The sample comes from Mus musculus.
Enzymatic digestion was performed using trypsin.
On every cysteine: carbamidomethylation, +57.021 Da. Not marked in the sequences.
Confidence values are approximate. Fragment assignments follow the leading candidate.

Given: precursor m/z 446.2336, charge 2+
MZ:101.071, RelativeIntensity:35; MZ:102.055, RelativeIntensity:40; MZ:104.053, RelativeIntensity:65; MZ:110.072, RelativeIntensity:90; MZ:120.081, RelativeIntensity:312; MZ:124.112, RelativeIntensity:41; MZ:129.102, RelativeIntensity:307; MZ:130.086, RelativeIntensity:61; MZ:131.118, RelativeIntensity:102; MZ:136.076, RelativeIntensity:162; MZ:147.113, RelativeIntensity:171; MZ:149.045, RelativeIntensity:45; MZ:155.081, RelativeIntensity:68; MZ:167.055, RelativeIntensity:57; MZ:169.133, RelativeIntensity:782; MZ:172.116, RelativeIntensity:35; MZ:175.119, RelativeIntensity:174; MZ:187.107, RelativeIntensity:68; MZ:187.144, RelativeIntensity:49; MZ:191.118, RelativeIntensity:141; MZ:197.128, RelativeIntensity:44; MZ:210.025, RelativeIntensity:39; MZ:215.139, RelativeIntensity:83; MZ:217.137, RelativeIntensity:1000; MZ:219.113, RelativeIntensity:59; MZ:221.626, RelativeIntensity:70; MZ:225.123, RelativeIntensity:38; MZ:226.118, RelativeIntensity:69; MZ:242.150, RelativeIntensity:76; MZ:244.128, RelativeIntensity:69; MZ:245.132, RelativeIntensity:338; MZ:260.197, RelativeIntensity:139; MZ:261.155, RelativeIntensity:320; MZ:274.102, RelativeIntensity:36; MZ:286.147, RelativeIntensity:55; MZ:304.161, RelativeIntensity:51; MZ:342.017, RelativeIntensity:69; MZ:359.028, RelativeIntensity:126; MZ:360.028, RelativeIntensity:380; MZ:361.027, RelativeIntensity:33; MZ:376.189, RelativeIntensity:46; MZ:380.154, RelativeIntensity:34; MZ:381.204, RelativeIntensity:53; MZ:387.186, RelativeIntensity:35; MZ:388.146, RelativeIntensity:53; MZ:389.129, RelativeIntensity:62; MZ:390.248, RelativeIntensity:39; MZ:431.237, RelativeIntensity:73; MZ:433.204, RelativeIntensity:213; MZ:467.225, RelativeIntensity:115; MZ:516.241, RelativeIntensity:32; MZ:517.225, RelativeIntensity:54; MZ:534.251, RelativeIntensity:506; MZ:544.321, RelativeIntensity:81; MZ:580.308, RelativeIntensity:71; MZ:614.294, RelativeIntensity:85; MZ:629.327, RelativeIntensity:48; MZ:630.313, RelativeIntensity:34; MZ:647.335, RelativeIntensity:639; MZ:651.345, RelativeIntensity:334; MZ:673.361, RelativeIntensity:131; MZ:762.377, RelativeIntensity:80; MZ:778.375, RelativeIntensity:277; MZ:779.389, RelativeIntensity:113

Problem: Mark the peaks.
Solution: y1 = 147.113, y2 = 261.155, y4 = 433.204, y5 = 534.251, y6 = 647.335, y7 = 778.375, b2 = 245.132, y1-H2O = 129.102, y1-NH3 = 130.086, y2-NH3 = 244.128, y5-H2O = 516.241, y5-NH3 = 517.225, y6-H2O = 629.327, y6-NH3 = 630.313, a2 = 217.137, internal IT-CO = 187.144, internal IT-H2O = 197.128, internal IT = 215.139, internal TGD = 274.102, internal ITGD = 387.186, internal TGDN = 388.146, Imm-M = 104.053

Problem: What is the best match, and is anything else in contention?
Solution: IMITGDNK
Confidence: confident

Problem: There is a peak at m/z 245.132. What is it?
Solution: The annotation at m/z 245.132 is b2, which stands for the first 2 residues (IM), charge 1+.

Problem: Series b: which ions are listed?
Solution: b2.